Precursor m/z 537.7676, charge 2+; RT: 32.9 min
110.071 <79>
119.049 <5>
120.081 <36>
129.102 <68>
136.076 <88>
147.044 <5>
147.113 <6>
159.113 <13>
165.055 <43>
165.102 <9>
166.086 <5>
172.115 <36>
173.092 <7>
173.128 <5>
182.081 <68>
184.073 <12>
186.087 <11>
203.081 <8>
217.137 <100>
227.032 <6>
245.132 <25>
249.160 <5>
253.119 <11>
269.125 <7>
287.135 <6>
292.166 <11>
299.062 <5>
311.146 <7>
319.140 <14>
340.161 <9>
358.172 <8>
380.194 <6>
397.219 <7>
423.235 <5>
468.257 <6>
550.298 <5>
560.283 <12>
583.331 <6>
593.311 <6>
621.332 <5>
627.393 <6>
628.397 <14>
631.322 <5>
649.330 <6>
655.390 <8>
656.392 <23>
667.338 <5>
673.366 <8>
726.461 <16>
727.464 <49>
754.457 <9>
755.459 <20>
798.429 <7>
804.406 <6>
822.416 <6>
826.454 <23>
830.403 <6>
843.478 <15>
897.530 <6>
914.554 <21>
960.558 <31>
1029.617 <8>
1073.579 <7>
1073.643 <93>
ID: MLYKGQTAY
How sure: 99%
Molecular formula: C49H75N11O14S | Calculated mass: 1073.5216 Da | Error: -0.9 ppm | Intensity explained: 30% | Bonds covered: 5 of 8 | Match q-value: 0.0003 | From protein: Zinc finger MYM-type protein 6 (ZMYM6, O95789) | Taxon: Homo sapiens | Measured neutral mass: 1073.521 Da | Order not shown by the fragments: M1-L2, K4-G5, Q6-T7
Assigned peaks:
217.137 → a2
136.076 → Y immonium
182.081 → y1
245.132 → b2
253.119 → y2
358.172 → internal-GQTA
269.125 → internal-GQT-H2O
649.330 → y6-H2O
804.406 → b7-H2O
287.135 → internal-GQT
822.416 → b7
830.403 → y7
593.311 → b5
667.338 → y6

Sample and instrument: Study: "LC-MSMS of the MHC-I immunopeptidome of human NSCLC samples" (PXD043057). The sample originates from Homo sapiens. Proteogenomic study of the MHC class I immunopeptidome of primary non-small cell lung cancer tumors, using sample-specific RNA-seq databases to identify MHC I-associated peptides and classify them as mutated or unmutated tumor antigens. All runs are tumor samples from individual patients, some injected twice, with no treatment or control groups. Conditions of this sample: material: lung tumor tissue; clinical group: non-small cell lung carcinoma; extract: MHC class I immunoprecipitation (W6/32), eluted peptides. Peptides analyzed as is, no protease digest. Data were collected on orbitrap.